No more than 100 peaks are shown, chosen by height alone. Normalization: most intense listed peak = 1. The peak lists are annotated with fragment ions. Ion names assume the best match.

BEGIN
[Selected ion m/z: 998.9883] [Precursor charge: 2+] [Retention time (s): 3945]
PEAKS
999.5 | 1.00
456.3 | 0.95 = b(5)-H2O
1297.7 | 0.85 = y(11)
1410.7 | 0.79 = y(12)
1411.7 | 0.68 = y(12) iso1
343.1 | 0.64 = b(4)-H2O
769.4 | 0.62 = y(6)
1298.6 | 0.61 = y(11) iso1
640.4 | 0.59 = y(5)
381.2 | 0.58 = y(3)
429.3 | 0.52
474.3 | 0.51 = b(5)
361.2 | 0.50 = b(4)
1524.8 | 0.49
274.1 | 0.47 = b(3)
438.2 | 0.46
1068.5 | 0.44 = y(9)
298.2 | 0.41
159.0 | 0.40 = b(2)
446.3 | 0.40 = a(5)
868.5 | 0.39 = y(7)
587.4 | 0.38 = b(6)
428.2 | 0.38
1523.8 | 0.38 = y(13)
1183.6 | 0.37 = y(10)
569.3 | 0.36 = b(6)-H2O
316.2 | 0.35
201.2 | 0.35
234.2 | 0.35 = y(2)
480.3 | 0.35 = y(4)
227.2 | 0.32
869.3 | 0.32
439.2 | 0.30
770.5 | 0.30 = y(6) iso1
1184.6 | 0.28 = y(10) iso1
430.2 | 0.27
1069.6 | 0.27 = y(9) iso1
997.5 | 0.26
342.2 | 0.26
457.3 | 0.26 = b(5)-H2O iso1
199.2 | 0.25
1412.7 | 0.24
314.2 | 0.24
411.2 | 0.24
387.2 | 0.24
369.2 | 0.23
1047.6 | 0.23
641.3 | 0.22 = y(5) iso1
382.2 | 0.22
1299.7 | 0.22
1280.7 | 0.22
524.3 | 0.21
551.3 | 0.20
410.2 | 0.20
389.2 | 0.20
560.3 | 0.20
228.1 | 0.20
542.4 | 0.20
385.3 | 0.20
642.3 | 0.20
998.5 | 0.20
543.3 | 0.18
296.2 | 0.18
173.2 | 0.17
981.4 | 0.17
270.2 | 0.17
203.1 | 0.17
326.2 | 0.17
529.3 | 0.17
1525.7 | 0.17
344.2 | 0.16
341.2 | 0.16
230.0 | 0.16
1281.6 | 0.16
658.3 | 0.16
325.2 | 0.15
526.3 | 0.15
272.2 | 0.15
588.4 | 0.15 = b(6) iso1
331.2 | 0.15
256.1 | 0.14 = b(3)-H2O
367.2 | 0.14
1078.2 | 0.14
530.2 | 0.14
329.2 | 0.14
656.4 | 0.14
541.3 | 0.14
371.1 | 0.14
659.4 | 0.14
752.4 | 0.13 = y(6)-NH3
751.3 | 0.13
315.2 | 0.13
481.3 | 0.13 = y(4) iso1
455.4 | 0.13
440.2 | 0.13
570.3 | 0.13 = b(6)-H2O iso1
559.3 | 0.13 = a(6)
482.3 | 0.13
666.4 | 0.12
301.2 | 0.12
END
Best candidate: SADSLLLNDAEVEC[Carbamidomethyl]VFSK (prob. 99%)
Elemental formula: C85H137N21O32S | Theoretical neutral mass: 1995.9459 Da | Matched intensity: 48% | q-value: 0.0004 | Protein match: Uncharacterized protein (Tb08.10K10.250, Q57YT8) | Stretches of unproven order: S1-A2, A10-E11, S17-K18

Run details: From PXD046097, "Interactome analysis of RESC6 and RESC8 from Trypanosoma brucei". Sample source (organism): Trypanosoma brucei. Sample details: strain: procyclic form 29-13; material: mitochondrial extract; extract: streptavidin pulldown of biotinylated proteins; genotype: RESC8-TurboID, RESC14 RNAi. Enzyme used for proteolysis: trypsin. Mass spectrometer Orbitrap Fusion Lumos, fragmentation HCD. The fragment scans are low resolution (about ±0.5 m/z).